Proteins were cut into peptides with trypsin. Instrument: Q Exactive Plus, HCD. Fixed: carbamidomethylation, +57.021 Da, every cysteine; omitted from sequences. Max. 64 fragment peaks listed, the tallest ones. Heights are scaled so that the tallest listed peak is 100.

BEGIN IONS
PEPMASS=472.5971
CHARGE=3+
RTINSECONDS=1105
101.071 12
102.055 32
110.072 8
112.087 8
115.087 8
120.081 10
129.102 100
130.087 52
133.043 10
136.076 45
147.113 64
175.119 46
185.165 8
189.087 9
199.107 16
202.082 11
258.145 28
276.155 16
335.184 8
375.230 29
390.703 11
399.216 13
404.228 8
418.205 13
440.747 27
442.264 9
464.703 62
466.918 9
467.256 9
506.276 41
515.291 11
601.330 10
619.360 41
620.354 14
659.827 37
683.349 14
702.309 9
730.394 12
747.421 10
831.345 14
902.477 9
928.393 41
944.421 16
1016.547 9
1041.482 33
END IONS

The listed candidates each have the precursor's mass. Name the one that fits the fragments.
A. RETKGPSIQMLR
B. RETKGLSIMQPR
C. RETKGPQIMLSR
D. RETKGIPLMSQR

RETKGPQIMLSR, choice C.

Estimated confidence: firm, 99%
Fragment annotation: 101.071: immonium Q, 102.055: immonium E, 112.087: immonium R-NH3, 175.119: y1, 335.184: b6^2, 375.230: y3, 390.703: b7-NH3^2, 399.216: b7^2, 466.918: parent-NH3^3, 467.256: parent-NH3^3 M+1, 506.276: y4, 515.291: b4, 619.360: y5, 730.394: y6-NH3, 747.421: y6